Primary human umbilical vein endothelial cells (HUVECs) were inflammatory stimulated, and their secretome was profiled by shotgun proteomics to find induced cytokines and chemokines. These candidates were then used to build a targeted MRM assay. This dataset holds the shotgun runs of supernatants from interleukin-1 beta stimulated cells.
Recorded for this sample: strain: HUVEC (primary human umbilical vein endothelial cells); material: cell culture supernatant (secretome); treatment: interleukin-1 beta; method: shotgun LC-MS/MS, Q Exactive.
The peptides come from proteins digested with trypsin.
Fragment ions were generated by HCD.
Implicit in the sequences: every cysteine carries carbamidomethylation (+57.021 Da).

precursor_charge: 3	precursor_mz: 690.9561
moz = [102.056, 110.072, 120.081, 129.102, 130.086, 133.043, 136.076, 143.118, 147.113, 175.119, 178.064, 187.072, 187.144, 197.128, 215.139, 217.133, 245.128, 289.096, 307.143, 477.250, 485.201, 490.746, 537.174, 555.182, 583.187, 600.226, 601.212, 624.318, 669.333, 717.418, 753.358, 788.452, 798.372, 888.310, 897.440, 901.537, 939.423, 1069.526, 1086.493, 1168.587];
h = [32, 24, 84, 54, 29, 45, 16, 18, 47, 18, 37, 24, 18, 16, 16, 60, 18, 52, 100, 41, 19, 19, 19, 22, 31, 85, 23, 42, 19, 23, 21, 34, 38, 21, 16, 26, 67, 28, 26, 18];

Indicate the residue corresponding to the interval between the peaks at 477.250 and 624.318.
The residue matching the gap of 147.068 is phenylalanine (F), residue mass 147.068.

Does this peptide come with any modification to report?
The answer is no.

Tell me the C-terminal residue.
Lysine, i.e. K.

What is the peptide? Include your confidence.
CQPSNGEDPFGEEFGICK (99%)

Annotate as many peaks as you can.
307.143: y2; 600.226: internal PSNGED; 120.081: immonium F; 939.423: y8; 217.133: internal PF-28; 129.102: y1-18; 289.096: b2; 147.113: y1; 133.043: a1; 624.318: y5; 477.250: y4; 102.056: immonium E; 130.086: y1-17; 1086.493: y9; 187.072: internal GE; 753.358: y6; 888.310: b8; 485.201: internal PSNGE; 245.128: internal PF

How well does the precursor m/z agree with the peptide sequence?
The error is +0.3 ppm relative to the theoretical m/z of 690.9559.

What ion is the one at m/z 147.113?
The ion y1 accounts for m/z 147.113: the last residue (K), charge 1+.

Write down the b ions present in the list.
b2 and b8.